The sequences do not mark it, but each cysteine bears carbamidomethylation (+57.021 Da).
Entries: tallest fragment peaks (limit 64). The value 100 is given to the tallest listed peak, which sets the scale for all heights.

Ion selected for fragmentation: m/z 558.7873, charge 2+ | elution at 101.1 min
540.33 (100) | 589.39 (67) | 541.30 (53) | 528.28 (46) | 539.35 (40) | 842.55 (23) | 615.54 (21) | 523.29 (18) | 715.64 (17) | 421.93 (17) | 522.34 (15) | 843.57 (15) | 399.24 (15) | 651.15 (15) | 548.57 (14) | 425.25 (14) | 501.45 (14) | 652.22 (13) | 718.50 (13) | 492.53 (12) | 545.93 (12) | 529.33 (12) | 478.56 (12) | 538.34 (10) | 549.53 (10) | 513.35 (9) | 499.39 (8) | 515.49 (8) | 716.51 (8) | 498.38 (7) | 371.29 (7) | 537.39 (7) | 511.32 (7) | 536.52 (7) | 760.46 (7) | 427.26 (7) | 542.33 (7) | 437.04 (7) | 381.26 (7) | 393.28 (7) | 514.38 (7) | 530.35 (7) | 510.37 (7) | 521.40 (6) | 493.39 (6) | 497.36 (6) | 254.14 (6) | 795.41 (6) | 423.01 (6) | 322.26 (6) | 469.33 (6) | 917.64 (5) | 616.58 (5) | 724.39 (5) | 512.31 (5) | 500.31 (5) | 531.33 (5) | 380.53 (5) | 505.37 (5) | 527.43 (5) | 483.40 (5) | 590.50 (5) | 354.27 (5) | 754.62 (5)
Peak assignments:
- 322.26: y2
- 371.29: a4
- 381.26: b4-H2O
- 393.28: y3
- 399.24: b4
- 511.32: b5-NH3
- 528.28: b5
- 529.33: b5 isotope
- 589.39: y5
- 590.50: y5 isotope
- 718.50: y6
- 724.39: b7
- 795.41: b8
First choice: [Gln->pyro-Glu]-QSSLEPVAFR, 99%
Calculated monoisotopic mass: 1115.5611 Da; Precursor mass error: -1.0 ppm; Matched intensity: 24%; Bonds covered: 4 of 9; Protein: Coronin-7 (CORO7, P57737); Organism: Homo sapiens; Precursor neutral mass: 1115.560 Da; Order not shown by the fragments: Q1-L4, P6-V7, F9-R10

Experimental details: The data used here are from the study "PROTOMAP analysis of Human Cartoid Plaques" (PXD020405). The sample originates from Homo sapiens. The sample: material: carotid atherosclerotic plaque tissue; clinical group: carotid atherosclerosis; method: SDS-PAGE in-gel tryptic digest, label-free LC-MS/MS; fraction: gel band 5. Protease for the digest: trypsin. The fragmentation method was CID. Low-resolution MS/MS; allow 0.5 m/z on fragment masses.